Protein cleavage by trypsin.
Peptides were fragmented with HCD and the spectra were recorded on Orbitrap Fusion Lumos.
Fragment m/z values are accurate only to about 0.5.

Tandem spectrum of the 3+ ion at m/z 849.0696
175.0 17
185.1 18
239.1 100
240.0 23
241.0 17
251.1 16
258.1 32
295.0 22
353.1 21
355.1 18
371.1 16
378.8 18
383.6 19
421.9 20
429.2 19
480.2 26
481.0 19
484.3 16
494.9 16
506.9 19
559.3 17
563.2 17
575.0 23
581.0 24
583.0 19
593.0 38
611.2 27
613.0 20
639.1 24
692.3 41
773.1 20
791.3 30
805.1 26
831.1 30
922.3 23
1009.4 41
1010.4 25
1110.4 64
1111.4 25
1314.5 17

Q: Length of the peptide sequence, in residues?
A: It contains 23 residues.

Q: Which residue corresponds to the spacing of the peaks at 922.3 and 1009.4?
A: Subtraction gives 87.1, which matches the residue mass of serine (S) (87.0).

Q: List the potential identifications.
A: QEIIDSMGENNGFTSMVVLCTTR, near certain, 99%

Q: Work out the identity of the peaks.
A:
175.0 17 y_1
185.1 18 unknown
239.1 100 unknown
240.0 23 unknown
241.0 17 unknown
251.1 16 unknown
258.1 32 b_2
295.0 22 unknown
353.1 21 b_3-18
355.1 18 unknown
371.1 16 b_3
378.8 18 unknown
383.6 19 unknown
421.9 20 unknown
429.2 19 unknown
480.2 26 y_4
481.0 19 unknown
484.3 16 b_4
494.9 16 unknown
506.9 19 unknown
559.3 17 b_10^2
563.2 17 unknown
575.0 23 unknown
581.0 24 unknown
583.0 19 unknown
593.0 38 y_5
611.2 27 unknown
613.0 20 unknown
639.1 24 unknown
692.3 41 y_6
773.1 20 unknown
791.3 30 y_7
805.1 26 unknown
831.1 30 unknown
922.3 23 y_8
1009.4 41 y_9
1010.4 25 y_9+i
1110.4 64 y_10
1111.4 25 y_10+i
1314.5 17 y_12

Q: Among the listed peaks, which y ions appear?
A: y1, y4, y5, y6, y7, y8, y9, y10 and y12.

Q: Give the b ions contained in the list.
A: b2, b3, b4 and b10.

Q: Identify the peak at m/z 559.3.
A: The m/z 559.3 peak is b_10^2, meaning the first 10 residues (QEIIDSMGEN), charge 2+.

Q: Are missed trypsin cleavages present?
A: No.